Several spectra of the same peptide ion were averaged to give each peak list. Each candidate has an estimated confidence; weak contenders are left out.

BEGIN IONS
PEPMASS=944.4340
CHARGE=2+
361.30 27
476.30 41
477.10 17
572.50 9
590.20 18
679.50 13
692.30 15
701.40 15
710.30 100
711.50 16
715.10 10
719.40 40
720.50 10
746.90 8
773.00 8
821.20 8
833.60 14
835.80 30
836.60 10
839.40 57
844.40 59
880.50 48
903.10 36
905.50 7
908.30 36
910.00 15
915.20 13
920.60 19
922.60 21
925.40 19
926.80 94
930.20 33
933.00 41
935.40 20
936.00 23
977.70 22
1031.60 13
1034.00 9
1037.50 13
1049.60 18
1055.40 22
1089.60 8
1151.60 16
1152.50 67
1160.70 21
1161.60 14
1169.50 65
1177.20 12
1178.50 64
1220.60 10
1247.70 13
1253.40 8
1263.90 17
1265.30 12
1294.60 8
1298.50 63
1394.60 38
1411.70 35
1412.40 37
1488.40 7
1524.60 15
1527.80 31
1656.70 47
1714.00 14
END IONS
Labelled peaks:
361.30	y3 +EGR
476.30	y4 +D
710.30	y6 +SF
839.40	y7 +E
1055.40	y9 +SE
1169.50	y10 +N
1298.50	y11 +E
1411.70	y12 +L
1524.60	y13 +L
844.40	y14++ +Y
719.40	b6
833.60	b7 +N
920.60	b8 +S
1049.60	b9 +E
1178.50	b10 +E
1527.80	b13 +SFD
1656.70	b14 +E
692.30	y6-H2O
1037.50	y9-H2O
701.40	b6-H2O
1031.60	b9-H2O
1394.60	b12-H2O or y12-NH3
935.40	parent-H2O++
477.10	y4 isotope
720.50	b6 isotope
Leading candidate: SLYLLENSEESFDEGR
Assignment confidence: near certain
Elemental formula: C81H122N20O32; Bond coverage: 12 of 15; Protein's organism: Schizosaccharomyces pombe; Residues the ladder does not order: S1-L2, S11-F12, G15-R16

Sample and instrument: Derived from Schizosaccharomyces pombe. Note that fragmentation was by CID. The fragment scans are low resolution (about ±0.5 m/z).